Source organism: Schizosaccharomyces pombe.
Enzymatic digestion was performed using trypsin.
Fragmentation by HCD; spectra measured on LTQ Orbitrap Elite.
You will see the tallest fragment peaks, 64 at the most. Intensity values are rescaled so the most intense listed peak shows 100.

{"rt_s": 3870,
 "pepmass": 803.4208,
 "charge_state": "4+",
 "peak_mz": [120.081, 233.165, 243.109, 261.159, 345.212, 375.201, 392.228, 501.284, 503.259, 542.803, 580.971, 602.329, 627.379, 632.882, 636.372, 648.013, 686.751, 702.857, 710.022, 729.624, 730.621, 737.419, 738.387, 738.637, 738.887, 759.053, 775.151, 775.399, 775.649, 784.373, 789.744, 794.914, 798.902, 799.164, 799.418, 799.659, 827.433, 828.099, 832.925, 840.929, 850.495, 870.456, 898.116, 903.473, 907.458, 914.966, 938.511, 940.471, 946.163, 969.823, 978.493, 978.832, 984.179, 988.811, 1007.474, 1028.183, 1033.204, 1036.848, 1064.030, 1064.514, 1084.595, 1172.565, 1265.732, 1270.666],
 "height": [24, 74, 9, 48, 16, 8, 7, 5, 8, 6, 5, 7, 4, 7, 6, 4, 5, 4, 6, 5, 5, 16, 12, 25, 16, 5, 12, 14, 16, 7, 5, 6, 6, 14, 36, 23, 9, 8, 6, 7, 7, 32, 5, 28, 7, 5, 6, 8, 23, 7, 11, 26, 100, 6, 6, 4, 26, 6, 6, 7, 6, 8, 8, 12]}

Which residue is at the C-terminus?
Lysine, symbol K.

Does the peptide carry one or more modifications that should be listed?
Modifications to report: none.

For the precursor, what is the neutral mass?
A neutral mass of 3209.654 Da follows from (m/z − 1.00728) × 4.

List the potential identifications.
LFNQVEIRPEMIGHYLGEFSITYKPTK [very high, 99%]

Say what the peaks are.
immonium F = 120.081, a2 = 233.165, internal NQ = 243.109, b2 = 261.159, y3 = 345.212, b3 = 375.201, b4 = 503.259, y9++ = 542.803, y15+++ = 580.971, b5 = 602.329, y5 = 636.372, y6 = 737.419, y25++++ = 738.387, y25++++ M+1 = 738.637, y25++++ M+2 = 738.887, y26++++ = 775.151, y26++++ M+1 = 775.399, y26++++ M+2 = 775.649, y20+++ = 789.744, prec-NH3++++ = 799.164, prec-NH3++++ M+1 = 799.418, y21+++ = 827.433, b14++ = 832.925, y7 = 850.495, y22+++ = 870.456, y23+++ = 903.473, y24+++ = 946.163, y25+++ = 984.179, y26+++ = 1033.204, b18++ = 1064.030, y9 = 1084.595, b20-NH3++ = 1172.565, y11 = 1270.666